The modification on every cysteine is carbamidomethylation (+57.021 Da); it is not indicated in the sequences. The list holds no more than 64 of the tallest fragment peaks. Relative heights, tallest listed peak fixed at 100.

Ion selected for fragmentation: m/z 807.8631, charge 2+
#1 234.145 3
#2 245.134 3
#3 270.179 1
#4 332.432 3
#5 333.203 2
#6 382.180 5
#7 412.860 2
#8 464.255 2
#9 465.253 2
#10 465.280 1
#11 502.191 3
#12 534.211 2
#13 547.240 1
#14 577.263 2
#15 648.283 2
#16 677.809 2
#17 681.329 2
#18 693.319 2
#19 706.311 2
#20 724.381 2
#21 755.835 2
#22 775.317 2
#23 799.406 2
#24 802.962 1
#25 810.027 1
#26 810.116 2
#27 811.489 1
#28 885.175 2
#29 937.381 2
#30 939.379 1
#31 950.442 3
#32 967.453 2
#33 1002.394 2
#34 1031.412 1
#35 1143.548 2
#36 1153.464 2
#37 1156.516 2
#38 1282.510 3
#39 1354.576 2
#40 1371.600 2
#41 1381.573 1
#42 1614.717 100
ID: KDTDSTGSGSGASMVSK
How sure: 90%
Other candidates: none close
Chemical formula: C62H107N19O29S; Monoisotopic mass: 1613.7203 Da; Matched intensity: 67%; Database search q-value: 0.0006; From protein: Cylicin-1 (Cylc1, A0A1B0GR13); Protein positions: 361-377; Neutral mass: 1613.712 Da; Order not fixed by the main ion series: K1-D2, T3-S5, G7-S13, S16-K17
Labelled peaks: [(234.145, "y2"), (464.255, "y4"), (967.453, "y11"), (1371.600, "y15"), (547.240, "b5"), (648.283, "b6"), (1282.510, "b14"), (1381.573, "b15"), (950.442, "y11-NH3"), (1354.576, "y15-NH3"), (775.317, "b8-NH3"), (1614.717, "parent")]

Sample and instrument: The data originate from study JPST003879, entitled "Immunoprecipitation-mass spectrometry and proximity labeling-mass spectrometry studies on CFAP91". The analysed material came from Mus musculus. Proteolytic enzyme: trypsin.